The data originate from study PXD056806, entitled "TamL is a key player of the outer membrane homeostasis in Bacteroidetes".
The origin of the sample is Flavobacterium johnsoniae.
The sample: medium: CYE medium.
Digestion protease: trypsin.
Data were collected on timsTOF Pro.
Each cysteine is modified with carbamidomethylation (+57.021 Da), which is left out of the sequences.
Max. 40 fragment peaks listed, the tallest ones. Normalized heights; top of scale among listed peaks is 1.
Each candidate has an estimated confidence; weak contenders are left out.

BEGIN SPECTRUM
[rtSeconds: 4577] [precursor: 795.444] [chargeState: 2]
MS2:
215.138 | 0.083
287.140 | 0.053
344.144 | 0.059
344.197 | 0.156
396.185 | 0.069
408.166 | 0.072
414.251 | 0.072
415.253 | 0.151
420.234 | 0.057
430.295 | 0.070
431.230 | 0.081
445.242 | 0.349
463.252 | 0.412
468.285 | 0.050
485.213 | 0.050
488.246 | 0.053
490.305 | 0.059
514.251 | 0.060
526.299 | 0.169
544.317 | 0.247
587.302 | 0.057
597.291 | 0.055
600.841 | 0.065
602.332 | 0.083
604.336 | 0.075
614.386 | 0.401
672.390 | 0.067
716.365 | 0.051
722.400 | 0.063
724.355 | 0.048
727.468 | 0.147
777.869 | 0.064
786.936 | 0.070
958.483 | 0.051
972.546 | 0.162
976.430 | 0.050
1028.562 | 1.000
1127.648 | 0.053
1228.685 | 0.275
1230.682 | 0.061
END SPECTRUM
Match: FTITVGDELPSGILK
Chance of being right: 0.90
Mods: none
Elemental formula: C73H120N16O23
Monoisotopic mass: 1588.8712 Da
Cleavages seen: 6 of 14
Protein match: DNA-directed RNA polymerase subunit beta (rpoB, A5FIJ3)
Order not shown by the fragments: F1-I3, G6-E8, P10-S11, G12-K15
Assigned peaks: internal-TI 215.138, b3-H2O 344.197, internal-TITV 415.253, y4 430.295, b4-H2O 445.242, b4 463.252, b5-H2O 544.317, y6 614.386, b7-H2O 716.365, y7 727.468, precursor-NH3^2+ 786.936, b9-H2O 958.483, y10 1028.562, y11 1127.648, y12 1228.685